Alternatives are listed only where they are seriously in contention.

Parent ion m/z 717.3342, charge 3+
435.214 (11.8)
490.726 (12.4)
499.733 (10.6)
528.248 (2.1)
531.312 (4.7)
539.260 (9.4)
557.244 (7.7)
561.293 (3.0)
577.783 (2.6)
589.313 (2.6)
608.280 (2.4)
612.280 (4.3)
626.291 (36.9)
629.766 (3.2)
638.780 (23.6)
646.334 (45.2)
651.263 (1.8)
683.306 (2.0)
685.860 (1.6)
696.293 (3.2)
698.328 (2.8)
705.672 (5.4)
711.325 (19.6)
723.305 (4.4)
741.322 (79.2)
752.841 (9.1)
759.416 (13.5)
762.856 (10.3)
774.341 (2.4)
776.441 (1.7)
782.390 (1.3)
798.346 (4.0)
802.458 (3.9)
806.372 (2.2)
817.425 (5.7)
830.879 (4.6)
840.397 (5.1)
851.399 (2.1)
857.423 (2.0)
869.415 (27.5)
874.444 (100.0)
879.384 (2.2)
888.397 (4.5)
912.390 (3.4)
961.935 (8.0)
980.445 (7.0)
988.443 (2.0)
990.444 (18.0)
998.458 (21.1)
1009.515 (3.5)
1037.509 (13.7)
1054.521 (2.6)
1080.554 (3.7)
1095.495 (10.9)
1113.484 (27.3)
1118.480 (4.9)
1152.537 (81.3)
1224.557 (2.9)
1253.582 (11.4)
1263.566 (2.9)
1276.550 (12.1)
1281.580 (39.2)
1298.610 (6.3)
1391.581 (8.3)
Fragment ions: 435.21 [y7++], 490.73 [y8-H2O++], 499.73 [y8++], 531.31 [b4], 539.26 [y4], 557.24 [y9++], 608.28 [y5-H2O], 626.29 [y5], 638.78 [y10++], 646.33 [b5], 696.29 [y11++], 711.33 [precursor-H2O+++], 723.31 [y6-H2O], 741.32 [y6], 752.84 [y12++], 759.42 [b6], 762.86 [b12++], 806.37 [b13++], 851.40 [y7-H2O], 857.42 [b7-NH3], 869.42 [y7], 874.44 [b7], 912.39 [y15++], 980.45 [y8-H2O], 988.44 [b16++], 998.46 [y8], 1009.52 [a8], 1037.51 [b8], 1113.48 [y9], 1152.54 [b9], 1253.58 [a10], 1263.57 [b10-H2O], 1276.55 [y10], 1281.58 [b10], 1391.58 [y11]
Best candidate: [Carbamidomethyl]-RIGFDLDYDEKDSSYNR (toss-up); alternatively RIGFD[Carbamidomethyl]LDYDEKDSSYNR (long shot)
Localization is not certain.

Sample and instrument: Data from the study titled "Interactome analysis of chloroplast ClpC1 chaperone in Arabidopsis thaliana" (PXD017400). Organism: Arabidopsis thaliana. Conditions of this sample: material: rosette leaf, StrepTactin affinity eluate. Protein digestion was performed with trypsin. Instrument: Q Exactive.